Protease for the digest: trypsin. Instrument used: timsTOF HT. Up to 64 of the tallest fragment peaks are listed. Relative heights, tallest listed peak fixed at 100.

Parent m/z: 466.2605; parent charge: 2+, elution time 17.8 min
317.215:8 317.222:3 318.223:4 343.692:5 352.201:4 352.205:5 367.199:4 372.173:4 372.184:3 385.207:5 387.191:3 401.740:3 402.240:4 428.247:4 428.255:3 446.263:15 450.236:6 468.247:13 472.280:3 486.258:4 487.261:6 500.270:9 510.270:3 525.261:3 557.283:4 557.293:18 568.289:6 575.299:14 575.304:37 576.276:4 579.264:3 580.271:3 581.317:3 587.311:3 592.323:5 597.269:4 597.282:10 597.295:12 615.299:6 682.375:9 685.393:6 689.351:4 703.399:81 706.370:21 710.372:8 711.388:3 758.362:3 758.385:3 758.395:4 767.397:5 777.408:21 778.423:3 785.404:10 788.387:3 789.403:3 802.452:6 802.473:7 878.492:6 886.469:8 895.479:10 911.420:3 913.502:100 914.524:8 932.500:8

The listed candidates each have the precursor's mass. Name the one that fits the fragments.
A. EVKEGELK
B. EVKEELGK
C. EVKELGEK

Candidate B: EVKEELGK. A count of matched b and y ions gives 8 for A, 10 for B and 8 for C.

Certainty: high, 99%
Matched peaks: 317.215 = y3; 343.692 = y6-NH3^2; 352.205 = y6^2; 387.191 = int(KEE); 401.740 = y7^2; 428.247 = y4-H2O; 446.263 = y4; 468.247 = b4-H2O; 486.258 = b4; 500.270 = int(KEEL); 557.293 = y5-H2O; 575.304 = y5; 597.282 = b5-H2O; 615.299 = b5; 685.393 = y6-H2O; 703.399 = y6; 710.372 = b6-H2O; 767.397 = b7-H2O; 785.404 = b7; 802.473 = y7